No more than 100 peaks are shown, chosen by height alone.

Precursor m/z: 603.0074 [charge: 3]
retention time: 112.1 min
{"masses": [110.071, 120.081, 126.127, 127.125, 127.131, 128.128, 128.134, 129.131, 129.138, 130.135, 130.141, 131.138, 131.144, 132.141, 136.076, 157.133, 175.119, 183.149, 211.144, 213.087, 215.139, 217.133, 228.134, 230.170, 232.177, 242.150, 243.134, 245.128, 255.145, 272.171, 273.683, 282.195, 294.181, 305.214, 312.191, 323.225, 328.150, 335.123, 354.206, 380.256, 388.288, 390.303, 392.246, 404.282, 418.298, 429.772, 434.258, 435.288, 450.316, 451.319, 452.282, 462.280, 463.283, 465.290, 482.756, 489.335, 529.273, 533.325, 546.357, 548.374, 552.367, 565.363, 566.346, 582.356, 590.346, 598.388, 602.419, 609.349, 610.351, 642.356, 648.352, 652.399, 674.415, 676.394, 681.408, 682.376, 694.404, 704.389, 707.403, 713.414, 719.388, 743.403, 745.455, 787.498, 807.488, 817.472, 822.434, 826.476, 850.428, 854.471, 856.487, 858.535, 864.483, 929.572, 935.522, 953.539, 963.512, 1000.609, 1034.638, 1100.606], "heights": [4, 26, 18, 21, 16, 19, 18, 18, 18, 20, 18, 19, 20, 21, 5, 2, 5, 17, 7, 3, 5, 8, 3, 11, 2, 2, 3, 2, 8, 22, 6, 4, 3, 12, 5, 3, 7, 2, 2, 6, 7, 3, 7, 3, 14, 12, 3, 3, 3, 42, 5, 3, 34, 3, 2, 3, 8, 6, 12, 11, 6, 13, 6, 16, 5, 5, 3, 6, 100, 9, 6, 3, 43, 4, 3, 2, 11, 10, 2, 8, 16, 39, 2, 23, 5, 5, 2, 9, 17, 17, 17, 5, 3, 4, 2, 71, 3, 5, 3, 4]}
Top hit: (tmtpro)-SAFPFPITLQEPR 99%
Share of listed intensity explained: 62%; Backbone bonds with an ion: 11 of 12; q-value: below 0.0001; From protein: Vinexin (Sorbs3, Q9R1Z8); Observed mass: 1806.000 Da; Stretches of unproven order: Q10-E11
Identified fragments:
| m/z | ion |
|---|---|
| 175.12 | y1 |
| 272.17 | y2 |
| 529.27 | y4 |
| 642.36 | y5 |
| 743.40 | y6 |
| 856.49 | y7 |
| 953.54 | y8 |
| 1100.61 | y9 |
| 392.25 | b1 |
| 463.28 | b2 |
| 610.35 | b3 |
| 707.40 | b4 |
| 854.47 | b5 |
| 255.15 | y2-NH3 |
| 935.52 | y8-H2O |
| 435.29 | a2 |
| 582.36 | a3 |
| 826.48 | a5 |
| 183.15 | int PI-CO |
| 211.14 | int PI |
| 215.14 | int IT |
| 217.13 | int FP-CO |
| 242.15 | int LQ |
| 245.13 | int FP |
| 294.18 | int PIT-H2O |
| 312.19 | int PIT |
| 682.38 | int PITLQE |
| 120.08 | imm. F |
| 305.21 | intact tag |
| 126.13 | tag reporter |
| 127.13 | tag reporter |
| 127.13 | tag reporter |
| 128.13 | tag reporter |
| 128.13 | tag reporter |
| 129.13 | tag reporter |
| 129.14 | tag reporter |
| 130.14 | tag reporter |
| 130.14 | tag reporter |
| 131.14 | tag reporter |
| 131.14 | tag reporter |
| 132.14 | tag reporter |

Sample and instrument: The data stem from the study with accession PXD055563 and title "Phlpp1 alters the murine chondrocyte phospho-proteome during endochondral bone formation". The sample was obtained from Mus musculus. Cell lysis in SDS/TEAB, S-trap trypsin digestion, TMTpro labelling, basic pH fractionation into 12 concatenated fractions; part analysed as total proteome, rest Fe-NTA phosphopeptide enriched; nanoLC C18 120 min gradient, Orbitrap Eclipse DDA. The proteins had been digested by trypsin.